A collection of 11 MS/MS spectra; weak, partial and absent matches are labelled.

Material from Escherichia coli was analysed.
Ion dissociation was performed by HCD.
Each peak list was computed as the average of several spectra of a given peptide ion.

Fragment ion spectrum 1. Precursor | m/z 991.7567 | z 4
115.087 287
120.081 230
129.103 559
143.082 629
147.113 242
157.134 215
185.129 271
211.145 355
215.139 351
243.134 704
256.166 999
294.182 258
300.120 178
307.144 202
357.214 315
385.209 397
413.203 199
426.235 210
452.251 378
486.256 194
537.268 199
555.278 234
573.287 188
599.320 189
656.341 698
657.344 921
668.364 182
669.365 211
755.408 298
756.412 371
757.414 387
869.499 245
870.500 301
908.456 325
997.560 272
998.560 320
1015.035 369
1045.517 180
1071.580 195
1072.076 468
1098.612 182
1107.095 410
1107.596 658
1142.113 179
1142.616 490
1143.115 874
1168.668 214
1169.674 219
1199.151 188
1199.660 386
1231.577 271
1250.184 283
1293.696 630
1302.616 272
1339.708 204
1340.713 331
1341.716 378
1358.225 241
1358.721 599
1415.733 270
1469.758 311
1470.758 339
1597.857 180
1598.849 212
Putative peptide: KEEVNTQNSQSLSLVEFEFLLLLAGEHPEYVLC[Carbamidomethyl]K
Reliability: low, 60%
Lower-ranked matches: none
Peaks accounted for: 120.081 (imm. F) | 129.103 (y1-H2O) | 147.113 (y1) | 307.144 (y2) | 486.256 (b4) | 908.456 (y7) | 1045.517 (y8) | 1231.577 (y10) | 1302.616 (y11) | 1358.225 (b24-H2O²⁺) | 1358.721 (b24-NH3²⁺)

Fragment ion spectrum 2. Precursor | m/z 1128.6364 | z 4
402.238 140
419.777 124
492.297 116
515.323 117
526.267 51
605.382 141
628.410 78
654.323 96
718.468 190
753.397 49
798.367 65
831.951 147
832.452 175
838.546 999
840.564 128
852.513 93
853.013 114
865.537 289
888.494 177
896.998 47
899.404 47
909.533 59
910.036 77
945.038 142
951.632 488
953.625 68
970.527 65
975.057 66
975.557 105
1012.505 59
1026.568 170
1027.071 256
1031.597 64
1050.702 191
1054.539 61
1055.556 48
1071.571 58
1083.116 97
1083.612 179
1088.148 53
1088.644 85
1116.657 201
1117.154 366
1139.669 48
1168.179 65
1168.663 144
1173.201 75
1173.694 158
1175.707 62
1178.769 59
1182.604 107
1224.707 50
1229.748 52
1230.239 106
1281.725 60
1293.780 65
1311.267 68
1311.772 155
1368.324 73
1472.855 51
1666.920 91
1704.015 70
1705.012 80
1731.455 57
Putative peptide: IAHGIIIFPGGVGTAEELLYLLGILMN[Deamidated]PAN[Deamidated]KDQVLPLILTGPK
Reliability: very high, 99%
Lower-ranked matches: none
Matched intensity: 62%; Protein's organism: Escherichia coli
Peaks accounted for: 402.238 (y4) | 419.777 (y8²⁺) | 492.297 (b5) | 515.323 (y5) | 605.382 (b6) | 628.410 (y6) | 718.468 (b7) | 831.951 (b17²⁺) | 832.452 (b17²⁺+i) | 838.546 (y8) | 853.013 (y16²⁺) | 865.537 (b8) | 888.494 (b18²⁺) | 945.038 (b19²⁺) | 951.632 (y9) | 1026.568 (b20²⁺) | 1027.071 (b20²⁺+i) | 1050.702 (y10) | 1083.116 (b21²⁺) | 1083.612 (b21²⁺+i) | 1139.669 (b22²⁺) | 1168.179 (b23²⁺) | 1168.663 (b23²⁺+i) | 1175.707 (b12) | 1178.769 (y11) | 1224.707 (b24²⁺) | 1293.780 (y12) | 1705.012 (y16) | 1731.455 (b33²⁺)

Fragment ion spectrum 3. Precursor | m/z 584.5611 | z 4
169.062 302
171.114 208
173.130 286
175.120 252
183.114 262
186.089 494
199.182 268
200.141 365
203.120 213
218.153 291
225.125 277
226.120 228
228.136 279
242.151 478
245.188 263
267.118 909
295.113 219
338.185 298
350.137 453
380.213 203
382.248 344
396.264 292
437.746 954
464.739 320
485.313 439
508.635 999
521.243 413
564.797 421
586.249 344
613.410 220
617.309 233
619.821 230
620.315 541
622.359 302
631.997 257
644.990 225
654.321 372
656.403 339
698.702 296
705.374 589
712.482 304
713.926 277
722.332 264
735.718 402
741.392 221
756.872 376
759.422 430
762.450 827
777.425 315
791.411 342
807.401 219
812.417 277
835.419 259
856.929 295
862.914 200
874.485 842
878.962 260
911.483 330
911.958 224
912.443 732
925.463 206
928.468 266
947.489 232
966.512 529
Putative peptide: IQSIHYLDRKDPEMQVHIL
Reliability: high, 90%
Lower-ranked matches: none
Matched intensity: 14%; Protein's organism: Escherichia coli
Peaks accounted for: 225.125 (b2-NH3) | 242.151 (b2) | 245.188 (y2) | 382.248 (y3) | 631.997 (y15³⁺) | 698.702 (y17³⁺) | 741.392 (y18³⁺) | 878.962 (y14²⁺) | 947.489 (y15²⁺) | 966.512 (y8)

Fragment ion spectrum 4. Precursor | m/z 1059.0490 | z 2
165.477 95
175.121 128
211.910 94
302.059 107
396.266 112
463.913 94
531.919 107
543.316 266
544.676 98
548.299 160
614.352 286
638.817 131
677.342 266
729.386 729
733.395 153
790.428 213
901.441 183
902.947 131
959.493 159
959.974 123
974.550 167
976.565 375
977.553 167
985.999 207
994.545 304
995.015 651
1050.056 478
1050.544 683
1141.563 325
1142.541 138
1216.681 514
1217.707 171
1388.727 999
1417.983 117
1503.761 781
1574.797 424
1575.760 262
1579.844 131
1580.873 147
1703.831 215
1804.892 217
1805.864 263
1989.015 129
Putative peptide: KALTEAN[Deamidated]GDIELAIENMRK
Reliability: very high, 99%
Lower-ranked matches: none
Matched intensity: 69%; Protein's organism: Escherichia coli
Peaks accounted for: 396.266 (b4-H2O) | 543.316 (b5) | 548.299 (y4) | 614.352 (b6) | 677.342 (y5) | 729.386 (b7) | 790.428 (y6) | 901.441 (b9) | 902.947 (y16²⁺) | 959.493 (y17²⁺) | 974.550 (y8) | 985.999 (b18²⁺) | 995.015 (y18²⁺) | 1050.056 (precursor-H2O²⁺) | 1050.544 (precursor-NH3²⁺) | 1216.681 (y10) | 1388.727 (y12) | 1503.761 (y13) | 1574.797 (y14) | 1703.831 (y15) | 1804.892 (y16) | 1989.015 (y18)

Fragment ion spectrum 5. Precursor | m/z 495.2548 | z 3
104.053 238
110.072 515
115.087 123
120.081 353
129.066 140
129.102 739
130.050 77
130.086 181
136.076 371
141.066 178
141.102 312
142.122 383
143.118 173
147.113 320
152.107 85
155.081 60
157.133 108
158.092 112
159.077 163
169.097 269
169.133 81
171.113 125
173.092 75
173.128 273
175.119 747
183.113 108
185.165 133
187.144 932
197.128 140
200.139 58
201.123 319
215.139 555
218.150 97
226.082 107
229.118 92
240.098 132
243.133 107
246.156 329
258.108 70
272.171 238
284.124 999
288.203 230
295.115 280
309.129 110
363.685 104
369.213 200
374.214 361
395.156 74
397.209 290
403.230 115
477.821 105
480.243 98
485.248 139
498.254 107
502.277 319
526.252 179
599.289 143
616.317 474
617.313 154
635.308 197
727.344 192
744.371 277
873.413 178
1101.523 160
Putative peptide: ITPADLEQNQQAR
Reliability: very high, 99%
Lower-ranked matches: none
Matched intensity: 47%; Protein's organism: Escherichia coli
Peaks accounted for: 158.092 (y1-NH3) | 175.119 (y1) | 187.144 (a2) | 197.128 (b2-H2O) | 215.139 (b2) | 246.156 (y2) | 284.124 (PAD internal) | 374.214 (y3) | 397.209 (PADL internal) | 480.243 (b5-H2O) | 485.248 (y4-NH3) | 498.254 (b5) | 502.277 (y4) | 526.252 (PADLE internal) | 599.289 (y5-NH3) | 616.317 (y5) | 617.313 (y5+i) | 635.308 (y11²⁺) | 727.344 (y6-NH3) | 744.371 (y6) | 873.413 (y7) | 1101.523 (y9)

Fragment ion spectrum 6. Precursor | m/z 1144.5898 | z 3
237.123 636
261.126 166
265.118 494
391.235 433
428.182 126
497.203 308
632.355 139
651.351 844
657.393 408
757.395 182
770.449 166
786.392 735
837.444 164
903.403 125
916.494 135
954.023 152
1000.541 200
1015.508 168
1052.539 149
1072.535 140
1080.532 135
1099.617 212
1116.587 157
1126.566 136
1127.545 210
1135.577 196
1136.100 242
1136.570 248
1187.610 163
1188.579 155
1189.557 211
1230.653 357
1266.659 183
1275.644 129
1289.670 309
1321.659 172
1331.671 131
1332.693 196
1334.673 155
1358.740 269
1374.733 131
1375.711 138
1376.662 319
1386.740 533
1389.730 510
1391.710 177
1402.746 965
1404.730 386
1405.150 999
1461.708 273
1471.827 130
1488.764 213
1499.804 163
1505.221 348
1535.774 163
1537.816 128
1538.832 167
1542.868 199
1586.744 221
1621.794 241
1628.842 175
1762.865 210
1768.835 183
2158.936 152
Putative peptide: IM[Oxidation]TPEQALSAGVDYMVIGRPVTQSVDPAQTLK
Reliability: high, 90%
Lower-ranked matches: none
Matched intensity: 11%; Protein's organism: Escherichia coli
Peaks accounted for: 261.126 (b2) | 657.393 (y6) | 770.449 (y14²⁺) | 1187.610 (y11) | 1266.659 (y24²⁺) | 1321.659 (b25-H2O²⁺) | 1358.740 (y26²⁺) | 1535.774 (y29²⁺) | 1586.744 (b30²⁺)

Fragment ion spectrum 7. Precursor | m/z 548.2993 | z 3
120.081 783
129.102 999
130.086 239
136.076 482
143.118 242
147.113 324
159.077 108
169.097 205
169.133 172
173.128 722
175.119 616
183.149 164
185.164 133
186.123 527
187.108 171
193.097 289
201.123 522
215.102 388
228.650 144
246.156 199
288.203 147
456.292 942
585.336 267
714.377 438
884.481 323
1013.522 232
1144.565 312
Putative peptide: ISIGKMEGIEEPLAR
Reliability: very high, 99%
Lower-ranked matches: none
Matched intensity: 52%; Protein's organism: Escherichia coli
Peaks accounted for: 173.128 (a2) | 175.119 (y1) | 186.123 (GK internal) | 201.123 (b2) | 228.650 (y4²⁺) | 246.156 (y2) | 456.292 (y4) | 585.336 (y5) | 714.377 (y6) | 884.481 (y8) | 1013.522 (y9) | 1144.565 (y10)

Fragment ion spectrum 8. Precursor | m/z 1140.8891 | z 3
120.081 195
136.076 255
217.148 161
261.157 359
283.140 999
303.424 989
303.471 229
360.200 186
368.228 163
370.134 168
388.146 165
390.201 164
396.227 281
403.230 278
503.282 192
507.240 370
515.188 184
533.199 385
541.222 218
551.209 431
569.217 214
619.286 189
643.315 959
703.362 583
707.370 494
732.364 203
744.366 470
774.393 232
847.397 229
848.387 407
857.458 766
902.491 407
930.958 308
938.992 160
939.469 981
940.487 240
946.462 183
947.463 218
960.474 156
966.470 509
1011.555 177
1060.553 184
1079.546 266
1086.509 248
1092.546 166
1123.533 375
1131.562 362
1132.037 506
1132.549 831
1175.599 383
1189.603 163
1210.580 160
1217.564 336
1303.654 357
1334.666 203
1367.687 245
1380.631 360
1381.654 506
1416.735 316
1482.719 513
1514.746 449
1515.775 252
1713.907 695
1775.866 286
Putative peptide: IIDIVQSHGADFAFPSQTLYMDNITPADQGR
Reliability: high, 90%
Lower-ranked matches: none
Matched intensity: 28%
Peaks accounted for: 120.081 (imm. F) | 136.076 (imm. Y) | 360.200 (y3) | 643.315 (y6) | 744.366 (y7) | 857.458 (y8) | 1086.509 (y10) | 1131.562 (b11-H2O) | 1132.549 (b11-NH3) | 1217.564 (y11) | 1367.687 (b13) | 1380.631 (y12) | 1381.654 (y12+i) | 1514.746 (b14) | 1515.775 (b14+i)

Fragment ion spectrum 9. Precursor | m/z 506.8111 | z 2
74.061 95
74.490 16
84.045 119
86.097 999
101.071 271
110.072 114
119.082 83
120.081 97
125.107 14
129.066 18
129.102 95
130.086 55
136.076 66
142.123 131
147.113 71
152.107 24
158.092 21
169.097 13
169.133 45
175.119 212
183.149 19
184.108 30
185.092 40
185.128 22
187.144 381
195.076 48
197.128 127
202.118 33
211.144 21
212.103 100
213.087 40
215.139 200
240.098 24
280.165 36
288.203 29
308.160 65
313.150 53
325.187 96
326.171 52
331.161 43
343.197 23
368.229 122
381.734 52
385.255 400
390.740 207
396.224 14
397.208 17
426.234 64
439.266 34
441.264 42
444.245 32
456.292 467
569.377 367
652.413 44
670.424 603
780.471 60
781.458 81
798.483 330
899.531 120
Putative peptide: ITQTLAPLR
Reliability: very high, 99%
Lower-ranked matches: none
Matched intensity: 81%
Peaks accounted for: 74.061 (imm. T) | 84.045 (imm. Q-NH3) | 86.097 (imm. L/I) | 101.071 (imm. Q) | 158.092 (y1-NH3) | 169.097 (AP internal) | 175.119 (y1) | 183.149 (PL-CO internal) | 185.128 (LA internal) | 187.144 (a2) | 197.128 (b2-H2O) | 211.144 (PL internal) | 215.139 (b2) | 288.203 (y2) | 313.150 (TQT-H2O internal) | 325.187 (b3-H2O) | 326.171 (b3-NH3) | 331.161 (TQT internal) | 343.197 (b3) | 368.229 (y3-NH3) | 385.255 (y3) | 390.740 (y7-H2O²⁺) | 426.234 (b4-H2O) | 439.266 (y4-NH3) | 441.264 (y8-H2O²⁺) | 444.245 (b4) | 456.292 (y4) | 569.377 (y5) | 652.413 (y6-H2O) | 670.424 (y6) | 780.471 (y7-H2O) | 781.458 (y7-NH3) | 798.483 (y7) | 899.531 (y8)

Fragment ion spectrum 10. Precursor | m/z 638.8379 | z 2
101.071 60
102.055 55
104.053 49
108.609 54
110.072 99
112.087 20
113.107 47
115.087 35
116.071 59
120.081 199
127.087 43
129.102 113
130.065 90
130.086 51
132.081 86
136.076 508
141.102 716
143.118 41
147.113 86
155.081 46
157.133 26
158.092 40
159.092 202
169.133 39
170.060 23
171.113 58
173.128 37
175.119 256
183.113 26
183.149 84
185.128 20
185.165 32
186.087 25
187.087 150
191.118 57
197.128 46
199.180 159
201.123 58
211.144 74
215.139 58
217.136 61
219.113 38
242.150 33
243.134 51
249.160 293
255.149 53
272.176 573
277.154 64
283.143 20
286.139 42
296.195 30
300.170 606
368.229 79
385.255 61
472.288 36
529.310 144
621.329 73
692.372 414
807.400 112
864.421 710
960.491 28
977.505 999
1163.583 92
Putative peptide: IWLGDYGSPLR
Reliability: very high, 99%
Lower-ranked matches: none
Matched intensity: 60%
Peaks accounted for: 112.087 (imm. R-NH3) | 136.076 (imm. Y) | 143.118 (LG-CO internal) | 158.092 (y1-NH3) | 159.092 (imm. W) | 171.113 (LG internal) | 175.119 (y1) | 183.149 (PL-CO internal) | 211.144 (PL internal) | 272.176 (a2) | 286.139 (LGD internal) | 300.170 (b2) | 368.229 (y3-NH3) | 385.255 (y3) | 472.288 (y4) | 529.310 (y5) | 692.372 (y6) | 807.400 (y7) | 864.421 (y8) | 977.505 (y9) | 1163.583 (y10)

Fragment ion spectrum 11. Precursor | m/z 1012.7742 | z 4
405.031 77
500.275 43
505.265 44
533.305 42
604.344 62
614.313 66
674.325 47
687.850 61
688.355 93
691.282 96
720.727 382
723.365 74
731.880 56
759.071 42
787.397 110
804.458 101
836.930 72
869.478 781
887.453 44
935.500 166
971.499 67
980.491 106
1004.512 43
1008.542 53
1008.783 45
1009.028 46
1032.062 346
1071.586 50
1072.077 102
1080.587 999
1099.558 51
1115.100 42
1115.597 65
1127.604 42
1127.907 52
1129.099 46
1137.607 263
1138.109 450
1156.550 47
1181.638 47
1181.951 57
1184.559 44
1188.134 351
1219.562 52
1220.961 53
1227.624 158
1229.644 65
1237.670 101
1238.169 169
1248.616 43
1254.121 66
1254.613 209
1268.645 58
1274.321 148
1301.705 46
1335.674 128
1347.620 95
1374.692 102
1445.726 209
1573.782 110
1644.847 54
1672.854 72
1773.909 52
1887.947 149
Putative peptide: IIYDYFRQQFAQVTN[Deamidated]PPIDPLREAHVMSLATSIGR
Reliability: very high, 99%
Lower-ranked matches: none
Matched intensity: 67%; Protein's organism: Escherichia coli
Peaks accounted for: 505.265 (b4) | 533.305 (y5) | 604.344 (y6) | 614.313 (b9²⁺) | 687.850 (b10²⁺) | 688.355 (b10²⁺+i) | 720.727 (y20³⁺) | 723.365 (b11²⁺) | 759.071 (y21³⁺) | 787.397 (b12²⁺) | 804.458 (y8) | 836.930 (b13²⁺) | 869.478 (y16²⁺) | 887.453 (b14²⁺) | 935.500 (y9) | 971.499 (b7) | 1032.062 (y19²⁺) | 1071.586 (y20-H2O²⁺) | 1072.077 (y20-NH3²⁺) | 1080.587 (y20²⁺) | 1099.558 (b8) | 1127.604 (y30³⁺) | 1129.099 (y21-H2O²⁺) | 1138.109 (y21²⁺) | 1181.951 (y31³⁺) | 1227.624 (b9) | 1229.644 (y23-NH3²⁺) | 1238.169 (y23²⁺) | 1374.692 (b10) | 1445.726 (b11) | 1573.782 (b12) | 1644.847 (a13) | 1672.854 (b13) | 1773.909 (b14)